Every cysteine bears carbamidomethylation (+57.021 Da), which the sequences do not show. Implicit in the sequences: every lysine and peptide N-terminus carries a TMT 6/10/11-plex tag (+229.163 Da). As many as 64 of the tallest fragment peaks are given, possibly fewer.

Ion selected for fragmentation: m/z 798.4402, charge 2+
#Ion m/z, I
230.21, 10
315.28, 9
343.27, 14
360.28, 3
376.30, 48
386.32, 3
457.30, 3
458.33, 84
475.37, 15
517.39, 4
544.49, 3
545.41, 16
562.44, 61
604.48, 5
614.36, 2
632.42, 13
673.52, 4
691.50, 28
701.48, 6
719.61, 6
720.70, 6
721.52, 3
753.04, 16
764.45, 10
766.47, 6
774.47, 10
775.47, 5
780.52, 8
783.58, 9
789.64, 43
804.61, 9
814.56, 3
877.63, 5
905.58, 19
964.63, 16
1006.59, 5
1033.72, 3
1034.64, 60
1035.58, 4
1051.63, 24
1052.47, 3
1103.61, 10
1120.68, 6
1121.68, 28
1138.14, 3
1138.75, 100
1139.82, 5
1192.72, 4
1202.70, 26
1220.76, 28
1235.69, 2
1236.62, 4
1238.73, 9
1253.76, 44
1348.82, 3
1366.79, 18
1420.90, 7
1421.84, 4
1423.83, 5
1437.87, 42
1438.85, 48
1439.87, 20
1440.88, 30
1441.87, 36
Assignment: LDSSCLESVK
Estimated confidence: 99%
Calculated monoisotopic mass: 1594.8642 Da
Error: +1.0 ppm
Protein match: Denticleless protein homolog (DTL, Q9NZJ0)
Location: 555-564
Neutral mass: 1594.866 Da
Fragment assignments: 315.28 a1 | 343.27 b1 | 376.30 y1 | 458.33 b2 | 475.37 y2 | 517.39 a3 | 544.49 y3-H2O | 545.41 b3 | 562.44 y3 | 604.48 a4 | 614.36 b4-H2O | 632.42 b4 | 673.52 y4-H2O | 691.50 y4 | 764.45 a5 | 774.47 b5-H2O | 789.64 precursor-H2O^2 | 804.61 y5 | 877.63 a6 | 905.58 b6 | 964.63 y6 | 1006.59 a7 | 1033.72 y7-H2O | 1034.64 b7 | 1035.58 b7+i | 1051.63 y7 | 1052.47 y7+i | 1103.61 b8-H2O | 1120.68 y8-H2O | 1121.68 b8 or y8-NH3 | 1138.75 y8 | 1139.82 y8+i | 1192.72 a9 | 1202.70 b9-H2O | 1220.76 b9 | 1235.69 y9-H2O | 1236.62 y9-NH3 | 1253.76 y9

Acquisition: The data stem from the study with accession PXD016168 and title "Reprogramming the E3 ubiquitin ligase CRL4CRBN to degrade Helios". Organism(s): Homo sapiens. Enzymatic digestion was performed using trypsin. Acquisition details: instrument Orbitrap Fusion Lumos, fragmentation CID. Expect fragment mass errors of up to 0.5 m/z.